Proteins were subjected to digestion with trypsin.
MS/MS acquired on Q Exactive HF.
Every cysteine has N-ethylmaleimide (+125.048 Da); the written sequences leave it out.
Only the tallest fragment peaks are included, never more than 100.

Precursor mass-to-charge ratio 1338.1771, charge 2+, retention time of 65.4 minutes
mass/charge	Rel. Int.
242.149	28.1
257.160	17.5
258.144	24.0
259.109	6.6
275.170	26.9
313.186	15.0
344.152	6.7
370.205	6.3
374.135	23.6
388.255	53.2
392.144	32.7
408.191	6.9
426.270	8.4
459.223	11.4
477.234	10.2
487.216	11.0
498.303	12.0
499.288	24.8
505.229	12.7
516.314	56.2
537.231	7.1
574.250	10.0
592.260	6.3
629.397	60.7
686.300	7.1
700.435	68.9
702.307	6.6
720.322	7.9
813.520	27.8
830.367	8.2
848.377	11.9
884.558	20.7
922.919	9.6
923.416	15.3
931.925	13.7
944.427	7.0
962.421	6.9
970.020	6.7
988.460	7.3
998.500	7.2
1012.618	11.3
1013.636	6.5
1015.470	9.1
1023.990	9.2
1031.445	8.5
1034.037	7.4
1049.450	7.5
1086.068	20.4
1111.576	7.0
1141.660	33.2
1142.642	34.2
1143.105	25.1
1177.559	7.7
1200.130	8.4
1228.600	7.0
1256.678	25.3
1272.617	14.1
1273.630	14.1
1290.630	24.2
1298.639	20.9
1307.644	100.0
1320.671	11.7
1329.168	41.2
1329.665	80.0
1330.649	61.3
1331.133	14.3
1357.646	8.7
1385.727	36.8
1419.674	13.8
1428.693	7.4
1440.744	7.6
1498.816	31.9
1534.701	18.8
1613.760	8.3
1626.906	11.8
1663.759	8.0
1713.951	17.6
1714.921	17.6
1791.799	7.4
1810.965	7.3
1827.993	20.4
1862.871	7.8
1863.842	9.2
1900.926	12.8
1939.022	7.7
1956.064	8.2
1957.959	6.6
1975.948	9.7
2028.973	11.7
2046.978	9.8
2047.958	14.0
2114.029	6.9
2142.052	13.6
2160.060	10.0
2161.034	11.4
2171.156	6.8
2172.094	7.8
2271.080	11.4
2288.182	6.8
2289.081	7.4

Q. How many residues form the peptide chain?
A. It contains 23 residues.

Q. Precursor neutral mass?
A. 2674.340 Da, obtained as 2 × (m/z − 1.00728).

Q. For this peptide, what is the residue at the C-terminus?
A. That is lysine (K).

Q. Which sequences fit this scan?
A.
- EFDISQQNSKIEDEQALALQLQK - 0.99

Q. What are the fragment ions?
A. {"242.149": "int(LQ)", "257.160": "y2-18", "258.144": "y2-17", "259.109": "b2-18", "275.170": "y2", "313.186": "int(QAL)", "374.135": "b3-18", "388.255": "y3", "392.144": "b3", "426.270": "int(LALQ)", "477.234": "a4", "487.216": "b4-18", "498.303": "y4-18", "499.288": "y4-17", "505.229": "b4", "516.314": "y4", "574.250": "b5-18", "592.260": "b5", "629.397": "y5", "700.435": "y6", "702.307": "b6-18", "720.322": "b6", "813.520": "y7", "830.367": "b7-18", "848.377": "b7", "884.558": "y8", "922.919": "b16-18^2+", "923.416": "b16-17^2+", "931.925": "b16^2+", "944.427": "b8-18", "962.421": "b8", "970.020": "y17-17^2+", "988.460": "b17^2+", "1012.618": "y9", "1015.470": "b18-17^2+", "1023.990": "b18^2+", "1031.445": "b9-18", "1034.037": "y18-17^2+", "1049.450": "b9", "1086.068": "y19^2+", "1141.660": "y10", "1177.559": "b10", "1200.130": "y21^2+", "1256.678": "y11", "1272.617": "b11-18", "1273.630": "b11-18 iso1", "1290.630": "b11", "1329.168": "precursor-18^2+", "1329.665": "precursor-17^2+", "1385.727": "y12", "1419.674": "b12", "1498.816": "y13", "1534.701": "b13", "1626.906": "y14", "1663.759": "b14", "1713.951": "y15", "1791.799": "b15", "1810.965": "y16-17", "1827.993": "y16", "1862.871": "b16", "1939.022": "y17-17", "1956.064": "y17", "1975.948": "b17", "2028.973": "b18-18", "2046.978": "b18", "2142.052": "b19-18", "2160.060": "b19", "2171.156": "y19", "2271.080": "b20-17"}